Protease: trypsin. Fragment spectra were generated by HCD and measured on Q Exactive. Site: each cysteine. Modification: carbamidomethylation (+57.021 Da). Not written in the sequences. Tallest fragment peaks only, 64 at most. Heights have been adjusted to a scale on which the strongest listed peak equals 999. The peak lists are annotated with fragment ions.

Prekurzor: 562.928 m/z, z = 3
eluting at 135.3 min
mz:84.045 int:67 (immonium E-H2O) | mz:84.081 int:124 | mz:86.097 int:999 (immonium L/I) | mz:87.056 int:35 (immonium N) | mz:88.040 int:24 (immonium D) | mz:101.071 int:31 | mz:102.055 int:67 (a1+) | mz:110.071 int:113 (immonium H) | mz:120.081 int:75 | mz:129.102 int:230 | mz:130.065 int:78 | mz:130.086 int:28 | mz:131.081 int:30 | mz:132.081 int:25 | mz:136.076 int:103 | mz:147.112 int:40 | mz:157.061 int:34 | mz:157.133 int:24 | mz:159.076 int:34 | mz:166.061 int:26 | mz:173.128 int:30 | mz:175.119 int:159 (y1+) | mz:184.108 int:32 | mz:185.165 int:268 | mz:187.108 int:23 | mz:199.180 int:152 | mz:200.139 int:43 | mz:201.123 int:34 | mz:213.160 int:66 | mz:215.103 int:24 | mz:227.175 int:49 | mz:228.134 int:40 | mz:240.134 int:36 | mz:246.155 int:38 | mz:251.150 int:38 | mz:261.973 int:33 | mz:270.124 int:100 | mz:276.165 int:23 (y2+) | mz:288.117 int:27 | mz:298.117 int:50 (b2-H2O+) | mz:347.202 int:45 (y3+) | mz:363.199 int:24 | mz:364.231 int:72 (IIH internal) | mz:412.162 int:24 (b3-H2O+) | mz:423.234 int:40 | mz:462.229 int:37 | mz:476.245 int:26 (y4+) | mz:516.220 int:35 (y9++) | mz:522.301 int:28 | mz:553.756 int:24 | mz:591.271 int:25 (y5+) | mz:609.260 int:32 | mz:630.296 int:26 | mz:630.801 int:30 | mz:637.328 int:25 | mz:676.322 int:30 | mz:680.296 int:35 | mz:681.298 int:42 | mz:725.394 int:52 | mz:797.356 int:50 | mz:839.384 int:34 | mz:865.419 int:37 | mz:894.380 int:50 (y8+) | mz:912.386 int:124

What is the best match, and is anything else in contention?
EWNIIHSTDDEATR 99%
Likely also present: IVDCDVFTR (2+, m/z 562.77): b2+ at 213.160; y3+ at 423.234; y4+ at 522.301; y5+ at 637.328; y6+ at 797.356; y7+ at 912.386